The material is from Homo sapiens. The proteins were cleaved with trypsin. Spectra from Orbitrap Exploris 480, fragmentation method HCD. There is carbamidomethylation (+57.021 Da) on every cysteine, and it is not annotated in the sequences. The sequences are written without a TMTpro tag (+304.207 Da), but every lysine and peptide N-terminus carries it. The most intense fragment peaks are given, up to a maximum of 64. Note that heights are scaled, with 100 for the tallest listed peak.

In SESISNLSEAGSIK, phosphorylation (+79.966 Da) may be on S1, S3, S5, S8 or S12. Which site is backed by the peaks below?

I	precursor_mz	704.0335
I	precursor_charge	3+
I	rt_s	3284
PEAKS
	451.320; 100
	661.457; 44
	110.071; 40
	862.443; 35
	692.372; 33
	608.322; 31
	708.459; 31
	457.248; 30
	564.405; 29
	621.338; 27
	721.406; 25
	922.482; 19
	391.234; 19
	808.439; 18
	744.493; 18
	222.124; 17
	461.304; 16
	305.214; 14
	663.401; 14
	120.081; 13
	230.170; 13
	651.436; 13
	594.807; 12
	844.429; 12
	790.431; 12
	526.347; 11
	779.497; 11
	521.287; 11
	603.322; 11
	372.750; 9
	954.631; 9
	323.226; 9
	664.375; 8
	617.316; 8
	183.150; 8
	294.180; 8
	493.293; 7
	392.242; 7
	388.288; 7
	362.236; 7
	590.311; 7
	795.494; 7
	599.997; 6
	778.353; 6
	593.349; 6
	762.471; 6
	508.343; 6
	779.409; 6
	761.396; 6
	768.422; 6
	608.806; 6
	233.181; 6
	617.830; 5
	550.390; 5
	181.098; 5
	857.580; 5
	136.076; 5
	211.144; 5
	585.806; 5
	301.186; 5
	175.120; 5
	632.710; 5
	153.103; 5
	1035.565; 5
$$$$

The modification sits at S8, so the peptide is SESISNLS[Phospho]EAGSIK. The ion evidence from b5 at 808.439, b6 at 922.482 and b7 at 1035.565 matches a modified S8 and not a modification on S5. Looking at y3 at 651.436, y4 at 708.459 and y5 at 779.497, the match is with S8, not with S12. Judged by b3 at 608.322, b4 at 721.406 and b6 at 922.482, the fit is to S8 and not to S3.

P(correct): 99%
Labelled peaks: {"305.214": "intact tag", "392.242": "b1", "451.320": "y1", "493.293": "a2", "521.287": "b2", "564.405": "y2", "585.806": "y8-H2O^2+", "590.311": "b3-H2O", "608.322": "b3", "651.436": "y3", "708.459": "y4", "721.406": "b4", "762.471": "y5-NH3", "779.497": "y5", "790.431": "b5-H2O", "808.439": "b5", "922.482": "b6", "1035.565": "b7"}